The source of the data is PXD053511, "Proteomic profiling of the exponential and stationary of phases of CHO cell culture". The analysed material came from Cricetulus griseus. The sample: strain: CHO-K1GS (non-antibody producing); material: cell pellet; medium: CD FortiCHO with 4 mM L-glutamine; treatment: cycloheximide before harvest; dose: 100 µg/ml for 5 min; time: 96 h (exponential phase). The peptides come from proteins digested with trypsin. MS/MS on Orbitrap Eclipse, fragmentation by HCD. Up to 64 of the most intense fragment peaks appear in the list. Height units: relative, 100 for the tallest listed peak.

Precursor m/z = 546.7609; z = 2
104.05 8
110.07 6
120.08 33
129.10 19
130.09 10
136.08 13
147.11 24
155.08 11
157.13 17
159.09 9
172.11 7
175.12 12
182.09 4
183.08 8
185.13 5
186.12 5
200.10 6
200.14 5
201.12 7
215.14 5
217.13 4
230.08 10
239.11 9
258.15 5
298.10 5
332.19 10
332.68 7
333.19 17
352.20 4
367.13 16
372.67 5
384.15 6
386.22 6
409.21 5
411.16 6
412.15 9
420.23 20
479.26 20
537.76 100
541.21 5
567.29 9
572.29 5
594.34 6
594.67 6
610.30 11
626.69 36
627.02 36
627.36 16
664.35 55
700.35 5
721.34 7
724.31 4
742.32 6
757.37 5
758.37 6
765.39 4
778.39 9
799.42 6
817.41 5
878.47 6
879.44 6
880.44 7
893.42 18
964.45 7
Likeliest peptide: QADNPFSWK (prob. 0.99)
Mods: none | Formula: C50H69N13O15 | Calculated mass: 1091.5036 Da | Precursor error: +3.3 ppm | Explained intensity: 52% | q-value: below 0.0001
Peak assignments: 147.11: y1, 333.19: y2, 420.23: y3, 567.29: y4, 664.35: y5, 332.68: y5^2, 778.39: y6, 893.42: y7, 964.45: y8, 200.10: b2, 129.10: y1-H2O, 130.09: y1-NH3, 182.09: b2-H2O, 183.08: b2-NH3, 298.10: b3-NH3, 411.16: b4-H2O, 412.15: b4-NH3, 742.32: b7-H2O, 172.11: a2, 537.76: prec-H2O^2, 230.08: internal DN, 120.08: imm F, 159.09: imm W